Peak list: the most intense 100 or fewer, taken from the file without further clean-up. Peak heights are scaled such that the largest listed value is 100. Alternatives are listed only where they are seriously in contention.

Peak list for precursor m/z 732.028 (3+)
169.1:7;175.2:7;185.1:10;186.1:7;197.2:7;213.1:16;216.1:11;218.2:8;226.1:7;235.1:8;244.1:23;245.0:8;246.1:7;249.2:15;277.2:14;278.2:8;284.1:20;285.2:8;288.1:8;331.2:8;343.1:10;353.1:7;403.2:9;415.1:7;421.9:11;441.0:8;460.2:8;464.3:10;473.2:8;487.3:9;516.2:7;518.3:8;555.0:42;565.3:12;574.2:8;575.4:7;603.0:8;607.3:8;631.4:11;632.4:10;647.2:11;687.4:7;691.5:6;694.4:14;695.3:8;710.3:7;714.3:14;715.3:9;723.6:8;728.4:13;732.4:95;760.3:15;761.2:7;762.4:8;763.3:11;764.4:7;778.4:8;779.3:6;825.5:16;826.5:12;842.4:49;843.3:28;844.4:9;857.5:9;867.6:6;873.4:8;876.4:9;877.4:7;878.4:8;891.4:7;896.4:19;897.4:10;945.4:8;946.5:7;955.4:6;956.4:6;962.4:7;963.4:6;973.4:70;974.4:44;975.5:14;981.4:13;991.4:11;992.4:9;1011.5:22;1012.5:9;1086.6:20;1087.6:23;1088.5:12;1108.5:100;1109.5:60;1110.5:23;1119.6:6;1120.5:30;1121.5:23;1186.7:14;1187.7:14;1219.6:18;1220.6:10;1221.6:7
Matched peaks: y_10 1108.5, b_8 973.4, y_10 13C 1109.5, b_7 842.4, b_8 13C 974.4, y_10^2 555.0, b_7 13C 843.3, y_9 1011.5, b_9 1086.6, y_8 896.4, y_7 825.5, y_6 694.4, b_6 728.4, b_5 565.3, y_17^2 991.4, b_7^2 421.9, y_8 13C 897.4, b_4 464.3, b_8^2 487.3, y_9 13C 1012.5, a_8 945.4, y_3 331.2, y_4 460.2, y_8-H2O 878.4, y_5 607.3, y_2 218.2, b_6-H2O 710.3, b_2-NH3 197.2, b_8-H2O 955.4
Putative peptide: NVIHTYNMLPDAMSFELAK
Confidence in the match: 0.99
Molecular formula: C98H152N24O29S2
Calculated mass: 2193.0598 Da
Share of listed intensity explained: 44%
Cleavages seen: 15 of 18
Source protein: Nebulin (NEB, P20929)
Residues: 1895-1913

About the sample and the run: The biological source of the sample is Homo sapiens. Recorded for this sample: material: skeletal muscle biopsy; clinical group: healthy (no neuromuscular disorder); extract: whole tissue protein lysate, tryptic digest. The peptides result from digestion with trypsin. Mass spectrometer: Orbitrap Fusion Lumos. Fragmentation method: HCD. Low-resolution MS/MS; allow 0.5 m/z on fragment masses.